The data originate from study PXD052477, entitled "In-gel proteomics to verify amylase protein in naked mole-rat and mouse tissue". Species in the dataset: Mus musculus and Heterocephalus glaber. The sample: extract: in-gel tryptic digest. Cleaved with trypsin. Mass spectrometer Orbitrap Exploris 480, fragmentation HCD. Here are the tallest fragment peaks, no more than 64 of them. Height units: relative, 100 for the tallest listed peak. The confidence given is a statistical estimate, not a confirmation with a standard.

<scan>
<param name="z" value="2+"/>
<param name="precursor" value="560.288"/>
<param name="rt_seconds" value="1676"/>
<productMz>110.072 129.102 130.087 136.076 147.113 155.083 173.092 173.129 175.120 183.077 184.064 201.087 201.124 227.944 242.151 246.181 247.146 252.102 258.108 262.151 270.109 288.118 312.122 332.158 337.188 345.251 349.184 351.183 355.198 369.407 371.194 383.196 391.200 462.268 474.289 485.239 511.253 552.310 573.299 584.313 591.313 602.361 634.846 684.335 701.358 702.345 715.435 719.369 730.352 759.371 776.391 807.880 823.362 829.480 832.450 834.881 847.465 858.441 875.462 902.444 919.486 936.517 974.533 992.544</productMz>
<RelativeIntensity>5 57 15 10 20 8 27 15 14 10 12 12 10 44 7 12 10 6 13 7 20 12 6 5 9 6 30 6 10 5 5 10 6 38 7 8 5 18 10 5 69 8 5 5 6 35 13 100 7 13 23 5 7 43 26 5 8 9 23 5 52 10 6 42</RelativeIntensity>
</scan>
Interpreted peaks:
173.09 a2
173.13 int. SL-CO
175.12 y1
183.08 b2-H2O
201.09 b2
201.12 int. SL
242.15 int. LQ
258.11 int. QE
262.15 y2
270.11 b3-H2O
288.12 b3
332.16 y3-NH3
349.18 y3
351.18 y6-H2O++
371.19 int. LQE
383.20 b4-H2O
462.27 y4
511.25 b5-H2O
573.30 y5-H2O
591.31 y5
701.36 y6-H2O
702.35 y6-NH3
719.37 y6
832.45 y7
919.49 y8
Possible peptides:
#1 EASLQELSSR [firm, 99%]
Mods: none
Elemental formula: C45H78N14O19
Calculated mass: 1118.5568 Da
Intensity explained: 51%
Bonds covered: 8 of 9
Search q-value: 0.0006
Source protein: Thioredoxin domain-containing protein 15 (Txndc15, G5BQ20)
Order not shown by the fragments: E1-A2
Apparently also in the isolation window: KYNLQEVVK, charge 2, m/z 560.82; its peaks: y1 147.11, y2 246.18, y3 345.25, y6 715.44, b6 776.39, y7 829.48, b7 875.46, b8 974.53, y8 992.54